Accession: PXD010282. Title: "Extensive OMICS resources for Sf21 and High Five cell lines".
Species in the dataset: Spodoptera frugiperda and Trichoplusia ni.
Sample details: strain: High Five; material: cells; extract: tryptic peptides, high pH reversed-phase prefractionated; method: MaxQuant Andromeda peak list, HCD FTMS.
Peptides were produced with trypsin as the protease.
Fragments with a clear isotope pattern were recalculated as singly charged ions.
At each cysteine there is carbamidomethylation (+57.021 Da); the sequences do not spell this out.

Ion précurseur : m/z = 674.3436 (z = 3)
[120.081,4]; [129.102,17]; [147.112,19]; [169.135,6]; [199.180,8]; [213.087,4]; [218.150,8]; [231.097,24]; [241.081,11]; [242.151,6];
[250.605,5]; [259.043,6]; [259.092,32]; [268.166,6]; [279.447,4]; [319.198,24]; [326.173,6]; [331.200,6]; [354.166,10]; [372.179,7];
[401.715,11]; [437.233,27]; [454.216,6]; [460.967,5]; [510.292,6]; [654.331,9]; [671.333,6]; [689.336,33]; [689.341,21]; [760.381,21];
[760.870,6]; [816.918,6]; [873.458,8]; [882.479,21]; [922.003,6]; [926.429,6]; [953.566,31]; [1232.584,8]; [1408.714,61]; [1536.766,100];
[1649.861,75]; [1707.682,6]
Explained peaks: 147.11 -> y1+ +K | 218.15 -> y2+ +A | 319.20 -> y3+ +T | 654.33 -> y12++ | 1408.71 -> y13+ +T | 1536.77 -> y14+ +Q | 1649.86 -> y15+ +L | 259.09 -> b2+ +EE | 372.18 -> b3+ +L | 129.10 -> y1-H2O+ | 760.38 -> y14-NH3++ | 816.92 -> y15-NH3++ | 873.46 -> y16-NH3++ | 241.08 -> b2-H2O+ | 354.17 -> b3-H2O+ | 231.10 -> a2+ | 242.15 -> internal-LQ | 120.08 -> F immonium
Candidate: EELLQTFAREDEAAVTAK, 0.90
PTMs: none; Calculated mass: 2020.0113 Da; Precursor mass error: -1.2 ppm; Matched intensity: 64%; Bond coverage: 8 of 17; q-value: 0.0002; Measured neutral mass: 2020.009 Da